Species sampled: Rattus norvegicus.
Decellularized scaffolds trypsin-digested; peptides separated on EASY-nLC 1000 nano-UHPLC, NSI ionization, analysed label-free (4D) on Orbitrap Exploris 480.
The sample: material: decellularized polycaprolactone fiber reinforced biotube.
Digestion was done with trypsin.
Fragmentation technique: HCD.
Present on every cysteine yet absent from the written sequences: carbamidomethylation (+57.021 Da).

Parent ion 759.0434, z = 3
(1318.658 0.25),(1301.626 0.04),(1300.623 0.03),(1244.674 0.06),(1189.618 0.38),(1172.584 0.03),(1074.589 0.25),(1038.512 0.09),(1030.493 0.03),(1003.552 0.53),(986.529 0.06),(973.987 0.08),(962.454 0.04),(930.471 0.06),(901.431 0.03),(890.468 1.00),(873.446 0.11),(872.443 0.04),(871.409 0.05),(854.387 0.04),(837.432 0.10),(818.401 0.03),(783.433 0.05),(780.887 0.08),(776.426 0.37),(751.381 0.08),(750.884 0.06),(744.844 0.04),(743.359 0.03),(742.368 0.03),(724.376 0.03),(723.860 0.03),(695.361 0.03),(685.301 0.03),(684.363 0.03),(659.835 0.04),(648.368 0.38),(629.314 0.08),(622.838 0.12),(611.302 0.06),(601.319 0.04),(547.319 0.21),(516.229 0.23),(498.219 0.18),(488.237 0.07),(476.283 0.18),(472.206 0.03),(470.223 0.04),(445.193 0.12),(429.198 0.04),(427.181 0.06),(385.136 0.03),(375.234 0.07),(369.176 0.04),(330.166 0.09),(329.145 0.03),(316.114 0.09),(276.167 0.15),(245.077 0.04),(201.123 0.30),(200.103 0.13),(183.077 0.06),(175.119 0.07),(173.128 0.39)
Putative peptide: AQESWLNSDPQHVVVIHCR, probability 90%
Modifications: only the fixed ones
Elemental formula: C98H151N31O30S
Monoisotopic mass: 2274.0964 Da
Neutral mass: 2274.108 Da
Residues the ladder does not order: A1-Q2, S8-D9, P10-V13, V15-I16, H17-C18
Fragment assignments: y1 (175.119) | b2-NH3 (183.077) | b2 (200.103) | b3 (329.145) | y3 (472.206) | y10++ (622.838) | y5 (684.363) | y12++ (723.860) | y13++ (780.887) | y6 (783.433) | y14++ (837.432) | y15++ (930.471) | y16++ (973.987) | y17++ (1038.512) | y10 (1244.674)
Further peaks fit a co-eluting peptide: SLEDALNQTATVTR (2+, m/z 759.89): b2 (201.123) | y2 (276.167) | b3 (330.166) | y3 (375.234) | b4 (445.193) | y4 (476.283) | b5 (516.229) | y5 (547.319) | b6 (629.314) | y6 (648.368) | b7 (743.359) | y7 (776.426) | y8 (890.468) | y9 (1003.552) | y10 (1074.589) | y11 (1189.618) | y12 (1318.658)